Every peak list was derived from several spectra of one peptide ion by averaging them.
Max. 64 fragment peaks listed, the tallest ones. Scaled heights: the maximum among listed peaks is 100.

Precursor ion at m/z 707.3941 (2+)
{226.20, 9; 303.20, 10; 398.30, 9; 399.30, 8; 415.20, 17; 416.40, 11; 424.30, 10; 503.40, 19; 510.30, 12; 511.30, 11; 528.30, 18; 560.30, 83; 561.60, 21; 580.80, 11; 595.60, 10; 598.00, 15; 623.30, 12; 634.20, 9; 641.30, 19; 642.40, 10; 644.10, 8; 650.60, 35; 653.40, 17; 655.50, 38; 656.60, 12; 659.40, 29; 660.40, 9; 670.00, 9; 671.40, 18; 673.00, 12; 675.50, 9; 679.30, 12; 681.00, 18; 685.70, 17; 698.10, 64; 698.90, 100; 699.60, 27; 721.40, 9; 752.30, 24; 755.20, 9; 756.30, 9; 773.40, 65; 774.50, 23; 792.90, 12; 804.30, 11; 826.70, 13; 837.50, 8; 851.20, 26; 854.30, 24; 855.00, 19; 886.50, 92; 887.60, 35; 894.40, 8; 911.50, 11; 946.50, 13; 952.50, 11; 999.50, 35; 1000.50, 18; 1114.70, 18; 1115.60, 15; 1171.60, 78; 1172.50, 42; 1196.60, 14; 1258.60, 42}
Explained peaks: y3 +AGR 303.20, y5 +SI 503.40, y6 +G 560.30, y7 +V 659.40, y8 +N 773.40, y9 +L 886.50, y10 +I 999.50, y11 +D 1114.70, y12 +G 1171.60, y13++ +K 650.60, b4 415.20, b5 +I 528.30, b6 +L 641.30, b9 +NVG 911.50, b2-NH3 226.20, b5-H2O 510.30, b6-H2O 623.30, b8-NH3 837.50, b9-NH3 894.40, y4-H2O or b4-NH3 398.30, parent-H2O++ 698.10, b6 isotope 642.40, y7 isotope 660.40, y8 isotope 774.50, y9 isotope 887.60, y10 isotope 1000.50, y11 isotope 1115.60, y12 isotope 1172.50
Match: NKGDILNVGSIAGR [firm, 99%]
Molecular formula: C59H104N20O20
Monoisotopic mass: 1412.7736 Da
Share of listed intensity explained: 56%
Cleavages seen: 10 of 13
Organism: Schizosaccharomyces pombe
Order taken from the database: S10-I11, A12-R14

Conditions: The sample derives from Schizosaccharomyces pombe. Dissociation method: CID. The fragment scans are low resolution (about ±0.5 m/z).